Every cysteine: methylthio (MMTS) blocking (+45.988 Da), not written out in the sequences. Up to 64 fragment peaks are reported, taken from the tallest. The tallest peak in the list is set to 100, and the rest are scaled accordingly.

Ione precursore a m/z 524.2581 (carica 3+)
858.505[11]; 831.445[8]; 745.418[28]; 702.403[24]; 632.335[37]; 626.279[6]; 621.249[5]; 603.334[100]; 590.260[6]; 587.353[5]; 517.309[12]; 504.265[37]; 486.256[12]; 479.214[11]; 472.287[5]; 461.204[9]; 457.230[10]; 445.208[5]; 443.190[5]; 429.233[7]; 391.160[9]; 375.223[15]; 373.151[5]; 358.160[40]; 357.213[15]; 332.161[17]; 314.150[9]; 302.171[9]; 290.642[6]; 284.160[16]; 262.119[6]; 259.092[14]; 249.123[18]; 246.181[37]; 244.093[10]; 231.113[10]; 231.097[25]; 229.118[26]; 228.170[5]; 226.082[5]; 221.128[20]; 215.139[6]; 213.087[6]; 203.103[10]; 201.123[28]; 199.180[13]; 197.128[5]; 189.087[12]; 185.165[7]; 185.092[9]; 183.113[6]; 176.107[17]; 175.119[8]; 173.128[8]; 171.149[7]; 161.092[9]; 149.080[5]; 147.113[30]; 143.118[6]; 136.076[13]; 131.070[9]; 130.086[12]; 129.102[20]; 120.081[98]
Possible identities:
1. FTTEFNEVVEEVK (confidence 99%)
Modifications: none
Chemical formula: C71H107N15O25
Monoisotopic mass: 1569.7563 Da
Mass error: -2.4 ppm
Share of listed intensity explained: 71%
Bond coverage: 10 of 12
Source protein: H/ACA ribonucleoprotein complex subunit 2 (AXG93_1962s1750, A0A176WDK1)
Position in protein: 139-151
Protein's organism: Marchantia polymorpha
Stretches of unproven order: F1-T2, T3-E4
Matched peaks:
  603.334 y5
  120.081 immonium F
  358.160 int VEE
  504.265 y4
  246.181 y2
  147.113 y1
  201.123 int EV-CO
  229.118 int EV
  231.097 int TE
  702.403 y6
  221.128 a2
  129.102 y1-H2O
  249.123 b2
  332.161 b3-H2O
  357.213 y3-H2O
  375.223 y3
  259.092 int EE
  486.256 y4-H2O
  130.086 y1-NH3
  479.214 b4
  231.113 b2-H2O
  457.230 int EVVE
  203.103 int TT
  244.093 int NE
  185.092 int TT-H2O
  461.204 b4-H2O
  302.171 y5++
  391.160 int EFN
  831.445 y7
  262.119 int FN
  626.279 b5
  213.087 int TE-H2O
  373.151 int EFN-H2O
  226.082 int NE-H2O
  228.170 y2-H2O

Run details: The biological material was derived from Marchantia polymorpha. Digestion was done with trypsin. Run on Orbitrap Exploris 480, fragmented with HCD.